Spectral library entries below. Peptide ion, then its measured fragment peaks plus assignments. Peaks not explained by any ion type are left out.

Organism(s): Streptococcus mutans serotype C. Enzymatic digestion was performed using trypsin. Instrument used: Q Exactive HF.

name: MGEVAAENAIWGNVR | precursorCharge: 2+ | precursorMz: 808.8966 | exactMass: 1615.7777
mz;INTENSITY;assignment
161.08;4;a(2)
175.12;21;y(1)
187.07;13;int GE
189.07;35;b(2)
286.14;22;int GEV
315.13;4;int AEN
318.11;67;b(3)
357.18;6;int GEVA
417.18;13;b(4)
445.25;34;y(4)
614.31;6;y(5)-NH3
631.33;54;y(5)
744.42;35;y(6)
815.44;28;y(7)
929.50;50;y(8)
1058.53;52;y(9)
1112.53;5;y(10)-NH3
1129.57;89;y(10)
1200.61;100;y(11)
1299.67;17;y(12)
Conf.: 99%